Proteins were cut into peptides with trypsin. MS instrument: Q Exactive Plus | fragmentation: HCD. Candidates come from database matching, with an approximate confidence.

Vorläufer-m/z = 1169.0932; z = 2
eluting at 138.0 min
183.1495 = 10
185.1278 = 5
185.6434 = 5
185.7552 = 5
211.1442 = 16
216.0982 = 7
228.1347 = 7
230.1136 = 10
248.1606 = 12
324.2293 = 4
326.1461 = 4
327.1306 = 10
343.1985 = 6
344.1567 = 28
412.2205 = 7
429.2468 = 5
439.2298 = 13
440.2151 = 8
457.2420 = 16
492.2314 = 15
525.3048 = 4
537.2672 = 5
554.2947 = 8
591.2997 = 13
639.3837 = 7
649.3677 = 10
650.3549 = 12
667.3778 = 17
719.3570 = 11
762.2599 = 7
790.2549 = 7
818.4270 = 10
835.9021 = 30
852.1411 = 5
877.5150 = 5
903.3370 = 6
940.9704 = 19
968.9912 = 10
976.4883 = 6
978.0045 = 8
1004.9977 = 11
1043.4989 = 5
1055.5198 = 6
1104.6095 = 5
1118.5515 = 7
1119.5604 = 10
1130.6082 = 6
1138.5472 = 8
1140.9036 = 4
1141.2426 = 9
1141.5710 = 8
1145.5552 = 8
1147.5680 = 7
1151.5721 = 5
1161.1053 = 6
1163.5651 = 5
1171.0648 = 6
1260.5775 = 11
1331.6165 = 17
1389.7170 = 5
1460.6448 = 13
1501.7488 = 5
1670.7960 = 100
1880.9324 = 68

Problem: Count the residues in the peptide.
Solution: 21 residues long.

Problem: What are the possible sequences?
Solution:
#1 INTGAPLPLEADC(nem)VVQVEDTK (99%)

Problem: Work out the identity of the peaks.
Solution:
y2+: 248.16
y4+: 492.23
y5+: 591.30
y6+: 719.36
y7+: 818.43
y9+: 1145.56
y10+: 1260.58
y11+: 1331.62
y14+: 1670.80
y14++: 835.90
y16+: 1880.93
y16++: 940.97
y17++: 976.49
y18++: 1005.00
y19++: 1055.52
b2+: 228.13
b5+: 457.24
b6+: 554.29
b7+: 667.38
b9+: 877.52
b5-H2O+: 439.23
b5-NH3+: 440.22
b6-NH3+: 537.27
b7-H2O+: 649.37
b7-NH3+: 650.35
b14-H2O+: 1501.75
a5+: 429.25
a7+: 639.38
int PL-CO: 183.15
int PL: 211.14
int NT: 216.10
int TGA: 230.11
int LPL: 324.23
int NTGA: 344.16

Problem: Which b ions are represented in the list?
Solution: b2, b5, b6, b7 and b9.

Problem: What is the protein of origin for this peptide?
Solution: Molybdenum cofactor synthesis protein cinnamon (cin, P39205), residues 278 to 298; it is shared, with other genes numbering 1.